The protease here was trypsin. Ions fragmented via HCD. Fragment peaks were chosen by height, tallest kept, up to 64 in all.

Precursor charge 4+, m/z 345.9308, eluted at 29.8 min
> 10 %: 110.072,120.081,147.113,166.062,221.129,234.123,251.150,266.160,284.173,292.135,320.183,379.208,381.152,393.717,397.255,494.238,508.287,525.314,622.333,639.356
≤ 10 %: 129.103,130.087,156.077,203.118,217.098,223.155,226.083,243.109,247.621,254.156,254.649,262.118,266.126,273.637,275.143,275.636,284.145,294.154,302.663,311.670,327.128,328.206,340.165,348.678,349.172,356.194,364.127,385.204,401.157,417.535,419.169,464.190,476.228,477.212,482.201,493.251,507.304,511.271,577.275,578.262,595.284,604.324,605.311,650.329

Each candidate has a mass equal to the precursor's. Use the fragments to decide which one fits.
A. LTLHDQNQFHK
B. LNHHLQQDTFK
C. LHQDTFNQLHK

Choose C, LHQDTFNQLHK. In terms of matched b and y ions, the counts are 2 for A, 2 for B and 12 for C.

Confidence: high
Annotation: Imm-H = 110.072, Imm-F = 120.081, y1-H2O = 129.103, y1-NH3 = 130.087, y1 = 147.113, a2 = 223.155, int(FN-CO) = 234.123, int(NQ) = 243.109, b4++ = 247.621, b2 = 251.150, y4-NH3++ = 254.649, int(FN) = 262.118, int(HQ) = 266.126, y2-H2O = 266.160, y2 = 284.173, y5-NH3++ = 311.670, y5++ = 320.183, int(NQL) = 356.194, b3 = 379.208, int(HQD) = 381.152, y6-NH3++ = 385.204, y6++ = 393.717, y3 = 397.255, b4-H2O = 476.228, b4-NH3 = 477.212, int(HQDT) = 482.201, int(NQLH) = 493.251, b4 = 494.238, y4-H2O = 507.304, y4-NH3 = 508.287, y4 = 525.314, b5-H2O = 577.275, b5-NH3 = 578.262, b5 = 595.284, y5-NH3 = 622.333, y5 = 639.356